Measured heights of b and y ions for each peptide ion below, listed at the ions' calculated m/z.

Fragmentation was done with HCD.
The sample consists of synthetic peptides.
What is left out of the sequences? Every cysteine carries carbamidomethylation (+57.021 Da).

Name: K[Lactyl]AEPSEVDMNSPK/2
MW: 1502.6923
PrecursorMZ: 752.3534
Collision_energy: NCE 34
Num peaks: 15
147.113 110 y1
244.166 806 y2
272.160 568 b2
331.198 75 y3
401.203 703 b3
445.241 82 y4
552.255 93 y10++
576.281 140 y5
691.308 210 y6
790.376 145 y7
919.419 52 y8
1006.451 104 y9
1103.504 999 y10
1232.546 254 y11
1303.583 153 y12

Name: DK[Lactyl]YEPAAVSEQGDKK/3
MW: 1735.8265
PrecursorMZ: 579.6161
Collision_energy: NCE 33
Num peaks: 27
147.113 169 y1
275.208 264 y2
288.161 38 y5++
316.150 479 b2
353.158 30 b5++
390.235 29 y3
396.198 69 y7++
445.733 76 y8++
447.256 119 y4
479.214 205 b3
481.251 71 y9++
516.770 71 y10++
565.296 999 y11++
575.315 125 y5
608.256 243 b4
629.817 37 y12++
704.357 127 y6
705.309 25 b5
711.349 95 y13++
776.346 105 b6
791.389 844 y7
847.383 169 b7
890.458 337 y8
946.452 22 b8
961.495 360 y9
1032.532 153 y10
1129.585 347 y11

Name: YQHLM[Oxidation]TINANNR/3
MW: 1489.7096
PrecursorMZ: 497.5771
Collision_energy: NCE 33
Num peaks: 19
175.119 76 y1
289.162 32 y2
292.129 33 b2
294.646 5 y5++
345.157 40 b5++
395.681 28 b6++
403.205 95 y3
429.188 144 b3
474.242 238 y4
542.272 85 b4
588.285 999 y5
600.301 8 y10++
689.308 126 b5
701.369 65 y6
790.355 131 b6
802.417 49 y7
903.439 6 b7
1017.482 5 b8
1062.536 7 y9

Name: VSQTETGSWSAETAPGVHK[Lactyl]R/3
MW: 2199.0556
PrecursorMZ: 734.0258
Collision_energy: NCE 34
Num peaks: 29
175.119 129 y1
187.108 45 b2
256.651 13 y3++
315.166 46 b3
334.696 15 y5++
375.235 50 y2
383.222 270 y6++
416.214 33 b4
469.264 17 y8++
512.294 143 y3
533.786 12 y9++
545.257 20 b5
611.362 27 y4
612.820 30 y11++
668.384 93 y5
705.860 20 y12++
765.437 999 y6
777.887 29 y14++
828.410 58 y15++
836.474 229 y7
892.932 18 y16++
937.521 283 y8
943.456 55 y17++
1066.564 189 y9
1137.601 175 y10
1224.633 220 y11
1410.712 45 y12
1497.745 24 y13
1554.766 35 y14

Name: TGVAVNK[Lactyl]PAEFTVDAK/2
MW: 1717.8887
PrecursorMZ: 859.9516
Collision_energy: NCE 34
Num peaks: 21
147.113 40 y1
159.076 96 b2
218.150 84 y2
258.145 379 b3
329.182 354 b4
333.177 113 y3
428.250 67 b5
432.245 50 y4
533.293 101 y5
542.293 21 b6
589.309 19 y10++
646.330 16 y11++
680.361 105 y6
742.409 87 b7
809.404 79 y7
880.441 59 y8
977.494 999 y9
1177.610 140 y10
1291.653 401 y11
1390.721 76 y12
1461.758 36 y13

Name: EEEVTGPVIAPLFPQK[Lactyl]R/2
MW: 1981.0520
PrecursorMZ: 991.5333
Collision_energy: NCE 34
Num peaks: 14
175.119 425 y1
259.092 325 b2
388.135 281 b3
487.203 71 b4
600.346 596 y4
747.415 111 y5
841.394 77 b8
957.552 999 y7
1028.589 659 y8
1141.673 238 y9
1235.652 42 b12
1337.794 308 y11
1394.815 265 y12
1495.863 153 y13

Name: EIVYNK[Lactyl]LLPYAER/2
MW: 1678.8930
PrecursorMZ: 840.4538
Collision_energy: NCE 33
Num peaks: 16
175.119 181 y1
243.134 386 b2
304.162 36 y2
342.202 134 b3
375.199 53 y3
538.262 45 y4
619.309 40 b5
635.315 999 y5
748.399 512 y6
819.425 55 b6
861.483 498 y7
932.509 16 b7
1061.599 287 y8
1175.642 470 y9
1338.705 494 y10
1437.774 138 y11

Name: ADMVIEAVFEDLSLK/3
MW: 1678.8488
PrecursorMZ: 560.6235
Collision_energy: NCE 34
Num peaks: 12
147.113 271 y1
260.197 350 y2
318.112 419 b3
347.229 452 y3
417.180 243 b4
460.313 407 y4
530.264 196 b5
575.340 420 y5
659.307 285 b6
704.383 570 y6
730.344 177 b7
851.451 999 y7